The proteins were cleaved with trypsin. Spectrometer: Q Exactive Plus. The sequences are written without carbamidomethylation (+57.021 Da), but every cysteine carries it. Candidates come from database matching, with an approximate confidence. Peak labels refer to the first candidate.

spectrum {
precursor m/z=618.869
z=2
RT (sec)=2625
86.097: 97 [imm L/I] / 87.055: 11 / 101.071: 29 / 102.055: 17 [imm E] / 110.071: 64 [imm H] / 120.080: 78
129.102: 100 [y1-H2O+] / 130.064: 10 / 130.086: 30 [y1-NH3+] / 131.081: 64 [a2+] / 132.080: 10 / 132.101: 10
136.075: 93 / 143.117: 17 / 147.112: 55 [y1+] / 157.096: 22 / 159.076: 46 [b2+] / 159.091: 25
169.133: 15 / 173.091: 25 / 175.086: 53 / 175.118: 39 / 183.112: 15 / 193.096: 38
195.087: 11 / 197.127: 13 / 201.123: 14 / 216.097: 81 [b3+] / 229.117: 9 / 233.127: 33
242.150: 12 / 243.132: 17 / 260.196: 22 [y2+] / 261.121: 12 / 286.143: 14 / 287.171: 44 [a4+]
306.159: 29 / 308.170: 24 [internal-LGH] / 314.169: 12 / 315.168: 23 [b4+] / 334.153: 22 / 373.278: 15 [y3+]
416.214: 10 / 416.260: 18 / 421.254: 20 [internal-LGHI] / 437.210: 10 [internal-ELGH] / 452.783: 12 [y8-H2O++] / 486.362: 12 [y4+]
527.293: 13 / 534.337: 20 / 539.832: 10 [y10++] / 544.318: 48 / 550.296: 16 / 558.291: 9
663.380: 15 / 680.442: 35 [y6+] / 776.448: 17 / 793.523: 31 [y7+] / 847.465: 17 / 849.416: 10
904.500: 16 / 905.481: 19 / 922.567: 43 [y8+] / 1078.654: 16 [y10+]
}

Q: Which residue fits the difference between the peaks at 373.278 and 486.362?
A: A residue mass of 113.084, that of leucine or isoleucine (L/I), matches the observed gap of 113.084.

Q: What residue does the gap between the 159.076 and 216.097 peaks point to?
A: gap=57.021; residue=glycine (G); residue mass=57.021

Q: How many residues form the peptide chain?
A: The peptide has 12 residues.

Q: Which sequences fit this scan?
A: SAGVELGHILLK
Reliability: high, 99%

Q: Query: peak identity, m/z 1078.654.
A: m/z 1078.654 is assigned as y10+, that is, the last 10 residues (GVELGHILLK), charge 1+.

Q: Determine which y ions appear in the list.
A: y1, y2, y3, y4, y6, y7, y8 and y10.